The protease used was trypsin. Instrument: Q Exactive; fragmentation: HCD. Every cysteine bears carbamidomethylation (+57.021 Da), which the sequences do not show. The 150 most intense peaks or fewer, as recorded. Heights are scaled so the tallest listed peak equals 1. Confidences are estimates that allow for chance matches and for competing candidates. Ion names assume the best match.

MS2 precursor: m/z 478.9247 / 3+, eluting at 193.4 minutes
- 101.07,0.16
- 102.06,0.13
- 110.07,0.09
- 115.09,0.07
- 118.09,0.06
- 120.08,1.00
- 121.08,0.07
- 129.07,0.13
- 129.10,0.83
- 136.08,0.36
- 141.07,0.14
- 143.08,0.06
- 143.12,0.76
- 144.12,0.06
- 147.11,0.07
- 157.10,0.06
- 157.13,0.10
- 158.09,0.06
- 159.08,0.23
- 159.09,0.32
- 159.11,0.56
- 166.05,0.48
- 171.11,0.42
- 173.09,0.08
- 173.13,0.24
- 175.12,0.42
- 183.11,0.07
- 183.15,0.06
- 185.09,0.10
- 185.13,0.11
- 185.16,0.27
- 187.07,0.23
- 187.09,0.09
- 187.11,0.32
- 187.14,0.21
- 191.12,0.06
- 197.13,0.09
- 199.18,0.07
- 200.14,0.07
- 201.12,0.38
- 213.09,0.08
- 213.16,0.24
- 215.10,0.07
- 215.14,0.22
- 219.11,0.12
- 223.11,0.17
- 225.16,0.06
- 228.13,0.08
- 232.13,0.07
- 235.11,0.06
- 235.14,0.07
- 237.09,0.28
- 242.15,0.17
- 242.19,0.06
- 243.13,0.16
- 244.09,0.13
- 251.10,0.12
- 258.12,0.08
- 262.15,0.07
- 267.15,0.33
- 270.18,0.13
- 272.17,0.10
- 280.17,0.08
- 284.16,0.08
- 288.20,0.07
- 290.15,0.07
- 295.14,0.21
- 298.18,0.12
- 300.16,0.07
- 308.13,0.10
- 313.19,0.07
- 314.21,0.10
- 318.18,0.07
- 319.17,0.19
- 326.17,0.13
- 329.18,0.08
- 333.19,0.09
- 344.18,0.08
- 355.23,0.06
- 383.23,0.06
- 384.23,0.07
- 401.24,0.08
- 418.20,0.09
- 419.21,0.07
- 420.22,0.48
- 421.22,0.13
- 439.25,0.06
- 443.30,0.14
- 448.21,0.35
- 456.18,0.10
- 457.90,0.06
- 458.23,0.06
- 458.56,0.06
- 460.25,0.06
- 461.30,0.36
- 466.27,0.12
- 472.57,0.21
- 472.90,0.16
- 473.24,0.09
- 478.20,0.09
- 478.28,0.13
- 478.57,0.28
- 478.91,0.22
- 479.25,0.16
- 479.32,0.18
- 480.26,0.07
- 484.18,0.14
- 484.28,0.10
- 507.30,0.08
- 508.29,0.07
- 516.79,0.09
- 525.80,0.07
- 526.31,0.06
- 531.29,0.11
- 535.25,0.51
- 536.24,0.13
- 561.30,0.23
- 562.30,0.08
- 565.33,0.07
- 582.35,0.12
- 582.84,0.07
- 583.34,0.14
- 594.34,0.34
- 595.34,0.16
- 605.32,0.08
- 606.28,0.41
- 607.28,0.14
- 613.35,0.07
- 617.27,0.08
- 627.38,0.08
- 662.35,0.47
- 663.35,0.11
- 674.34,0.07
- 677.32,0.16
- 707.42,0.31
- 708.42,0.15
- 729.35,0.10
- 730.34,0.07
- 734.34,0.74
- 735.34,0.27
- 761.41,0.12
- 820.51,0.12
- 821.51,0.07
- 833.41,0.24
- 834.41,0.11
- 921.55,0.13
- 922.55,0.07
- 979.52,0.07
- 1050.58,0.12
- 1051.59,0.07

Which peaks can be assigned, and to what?
175.12 = y1 | 319.17 = y3 | 448.21 = y4 | 561.30 = y5 | 662.35 = y6 | 761.41 = y7 | 979.52 = y9 | 187.07 = b2 | 244.09 = b3 | 674.34 = b7 | 158.09 = y1-NH3 | 159.08 = a2 | 102.06 = E immonium | 120.08 = F immonium | 121.08 = F immonium iso1 | 562.30 = y5 iso1 | 663.35 = y6 iso1

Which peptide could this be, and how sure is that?
GEGIVAFVTLESGR
P(correct): 0.99
Further peaks fit a co-eluting peptide: SVITTVVGAADSASR, charge 3, m/z 478.59; its peaks: 187.11 = b2 | 262.15 = y2 | 333.19 = y3 | 401.24 = b4 | 420.22 = y4 | 535.25 = y5 | 677.32 = y7 | 734.34 = y8 | 833.41 = y9